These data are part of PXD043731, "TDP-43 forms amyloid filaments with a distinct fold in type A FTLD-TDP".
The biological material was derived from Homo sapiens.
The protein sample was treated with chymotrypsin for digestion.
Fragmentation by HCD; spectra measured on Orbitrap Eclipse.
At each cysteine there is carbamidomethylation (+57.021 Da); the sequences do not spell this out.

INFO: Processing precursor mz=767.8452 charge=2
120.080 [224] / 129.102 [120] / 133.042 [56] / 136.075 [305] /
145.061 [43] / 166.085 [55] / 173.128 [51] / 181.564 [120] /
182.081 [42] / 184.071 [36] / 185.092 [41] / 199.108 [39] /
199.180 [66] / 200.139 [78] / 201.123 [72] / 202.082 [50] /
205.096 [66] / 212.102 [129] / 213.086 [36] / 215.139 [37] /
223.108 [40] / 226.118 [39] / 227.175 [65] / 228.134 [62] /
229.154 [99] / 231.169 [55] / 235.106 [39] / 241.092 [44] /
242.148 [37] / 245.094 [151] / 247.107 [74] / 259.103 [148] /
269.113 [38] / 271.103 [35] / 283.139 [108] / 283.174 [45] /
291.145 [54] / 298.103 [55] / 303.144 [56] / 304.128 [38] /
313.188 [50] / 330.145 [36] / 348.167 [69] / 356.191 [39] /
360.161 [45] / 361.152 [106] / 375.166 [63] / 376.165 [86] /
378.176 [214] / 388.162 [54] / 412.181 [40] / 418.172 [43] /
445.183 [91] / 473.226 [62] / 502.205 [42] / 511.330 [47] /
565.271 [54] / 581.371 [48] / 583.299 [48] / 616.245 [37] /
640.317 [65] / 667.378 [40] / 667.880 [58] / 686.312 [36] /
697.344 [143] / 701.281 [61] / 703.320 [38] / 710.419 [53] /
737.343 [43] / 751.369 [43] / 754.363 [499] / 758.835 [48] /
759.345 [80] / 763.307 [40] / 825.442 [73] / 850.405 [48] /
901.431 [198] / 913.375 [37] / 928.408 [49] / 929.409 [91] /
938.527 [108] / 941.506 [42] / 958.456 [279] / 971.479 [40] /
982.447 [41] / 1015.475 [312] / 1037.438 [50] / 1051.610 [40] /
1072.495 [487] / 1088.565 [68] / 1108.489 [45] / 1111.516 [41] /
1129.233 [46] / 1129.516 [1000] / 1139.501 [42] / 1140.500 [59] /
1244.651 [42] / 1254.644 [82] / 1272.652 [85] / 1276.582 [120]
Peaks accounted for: 166.085 -> y1 | 223.108 -> y2 | 583.299 -> y5 | 640.317 -> y6 | 697.344 -> y7 | 754.363 -> y8 | 901.431 -> y9 | 958.456 -> y10 | 1015.475 -> y11 | 1072.495 -> y12 | 1129.516 -> y13 | 1276.582 -> y14 | 145.061 -> b2 | 202.082 -> b3 | 259.103 -> b4 | 1108.489 -> b14 | 205.096 -> y2-H2O | 737.343 -> y8-NH3 | 184.071 -> b3-H2O | 241.092 -> b4-H2O | 388.162 -> b5-H2O | 445.183 -> b6-H2O | 502.205 -> b7-H2O | 616.245 -> b9-H2O | 763.307 -> b10-H2O | 758.835 -> precursor-H2O^2 | 120.080 -> immonium F
Proposed sequence: SGGGFGGGGFGGGRFGGF (0.99)
Modified residues: none
Elemental formula: C69H91N21O20
Explained intensity: 47%
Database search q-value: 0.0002
Taxon: Homo sapiens
Neutral mass: 1533.676 Da
Residues the ladder does not order: S1-G2, F15-G16